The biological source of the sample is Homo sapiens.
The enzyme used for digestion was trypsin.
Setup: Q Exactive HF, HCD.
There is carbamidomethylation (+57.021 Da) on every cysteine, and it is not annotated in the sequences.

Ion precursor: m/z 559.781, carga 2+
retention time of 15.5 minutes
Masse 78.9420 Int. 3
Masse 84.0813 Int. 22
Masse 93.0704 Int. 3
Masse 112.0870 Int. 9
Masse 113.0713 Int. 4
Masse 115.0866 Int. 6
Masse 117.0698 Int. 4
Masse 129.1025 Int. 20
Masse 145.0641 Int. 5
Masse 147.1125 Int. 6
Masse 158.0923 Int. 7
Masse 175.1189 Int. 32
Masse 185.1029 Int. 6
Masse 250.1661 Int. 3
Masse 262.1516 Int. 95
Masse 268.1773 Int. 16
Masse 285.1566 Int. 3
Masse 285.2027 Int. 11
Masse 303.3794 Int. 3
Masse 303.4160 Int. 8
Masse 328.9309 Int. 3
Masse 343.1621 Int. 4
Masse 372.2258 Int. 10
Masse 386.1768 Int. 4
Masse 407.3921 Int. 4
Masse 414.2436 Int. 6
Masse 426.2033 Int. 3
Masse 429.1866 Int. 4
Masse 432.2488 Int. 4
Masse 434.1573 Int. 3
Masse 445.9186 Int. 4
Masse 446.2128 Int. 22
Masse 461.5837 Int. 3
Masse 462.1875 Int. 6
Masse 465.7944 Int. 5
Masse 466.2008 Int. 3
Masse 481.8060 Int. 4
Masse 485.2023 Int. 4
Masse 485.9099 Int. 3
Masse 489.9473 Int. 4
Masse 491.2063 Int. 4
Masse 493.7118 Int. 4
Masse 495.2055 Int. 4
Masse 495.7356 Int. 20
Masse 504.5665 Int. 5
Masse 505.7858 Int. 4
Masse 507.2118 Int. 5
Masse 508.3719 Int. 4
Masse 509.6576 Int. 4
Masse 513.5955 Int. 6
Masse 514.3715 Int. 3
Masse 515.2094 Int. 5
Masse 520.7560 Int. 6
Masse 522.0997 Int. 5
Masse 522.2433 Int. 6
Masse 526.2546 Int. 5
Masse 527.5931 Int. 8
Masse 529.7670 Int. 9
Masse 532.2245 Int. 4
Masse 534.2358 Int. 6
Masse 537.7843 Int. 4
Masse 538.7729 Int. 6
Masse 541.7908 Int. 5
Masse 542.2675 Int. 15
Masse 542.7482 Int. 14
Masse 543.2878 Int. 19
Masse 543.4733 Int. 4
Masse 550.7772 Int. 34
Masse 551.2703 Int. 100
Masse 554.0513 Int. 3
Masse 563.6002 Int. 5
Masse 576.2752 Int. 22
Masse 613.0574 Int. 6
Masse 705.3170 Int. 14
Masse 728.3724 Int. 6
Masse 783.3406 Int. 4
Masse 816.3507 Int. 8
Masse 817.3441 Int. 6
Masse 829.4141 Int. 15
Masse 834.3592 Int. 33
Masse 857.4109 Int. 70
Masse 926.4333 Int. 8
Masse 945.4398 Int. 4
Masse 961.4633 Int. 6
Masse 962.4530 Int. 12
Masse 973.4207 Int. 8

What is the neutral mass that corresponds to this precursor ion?
Multiplying (m/z − 1.00728) by 2 gives a neutral mass of 1117.547 Da.

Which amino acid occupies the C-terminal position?
R (arginine).

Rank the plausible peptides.
KREEGQESR
Posterior probability: 99%
Lower-ranked matches: none

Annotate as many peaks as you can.
84.0813	immonium K-NH3
112.0870	immonium R-NH3
158.0923	y1-NH3
175.1189	y1
262.1516	y2
268.1773	b2-NH3
285.2027	b2
414.2436	b3
495.7356	y8++
543.2878	b4
550.7772	p-H2O++
551.2703	p-NH3++
576.2752	y5
705.3170	y6
728.3724	b6
816.3507	y7-H2O
829.4141	a7
834.3592	y7
857.4109	b7
926.4333	b8-H2O

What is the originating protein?
RNA-binding protein 6 (RBM6, P78332), residues 606 to 614.